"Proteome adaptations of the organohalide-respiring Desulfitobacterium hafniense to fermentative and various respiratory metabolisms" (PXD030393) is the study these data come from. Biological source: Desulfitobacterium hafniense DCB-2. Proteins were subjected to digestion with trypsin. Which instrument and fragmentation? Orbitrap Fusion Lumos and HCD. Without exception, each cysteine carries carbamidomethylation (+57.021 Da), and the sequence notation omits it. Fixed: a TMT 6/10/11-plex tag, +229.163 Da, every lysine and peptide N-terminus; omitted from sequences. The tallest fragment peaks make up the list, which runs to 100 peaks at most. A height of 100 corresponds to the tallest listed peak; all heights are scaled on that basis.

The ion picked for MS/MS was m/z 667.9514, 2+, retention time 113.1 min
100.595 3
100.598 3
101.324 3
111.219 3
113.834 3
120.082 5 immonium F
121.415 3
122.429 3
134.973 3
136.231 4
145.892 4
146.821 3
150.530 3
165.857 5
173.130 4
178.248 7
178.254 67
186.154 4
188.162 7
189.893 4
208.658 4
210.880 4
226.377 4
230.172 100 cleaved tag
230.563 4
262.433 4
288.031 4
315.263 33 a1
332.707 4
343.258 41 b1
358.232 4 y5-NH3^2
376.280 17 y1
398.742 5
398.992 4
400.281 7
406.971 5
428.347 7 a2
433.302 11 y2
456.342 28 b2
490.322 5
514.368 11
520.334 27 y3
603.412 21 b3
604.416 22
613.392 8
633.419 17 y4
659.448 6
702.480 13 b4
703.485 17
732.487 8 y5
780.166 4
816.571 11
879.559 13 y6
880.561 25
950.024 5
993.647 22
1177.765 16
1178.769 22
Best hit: IIFVLSGK
Estimated confidence: confident, 99%
PTMs: only the fixed ones; Elemental formula: C59[13C]8H113N11[15N]2O14; Calculated mass: 1333.8739 Da; Precursor error: +10.7 ppm; Backbone bonds with an ion: 7 of 7; Source protein: Transcriptional regulator, Crp/Fnr family (Dhaf_0687, B8FVW5); Taxon: Desulfitobacterium hafniense; Neutral mass: 1333.888 Da; Stretches of unproven order: none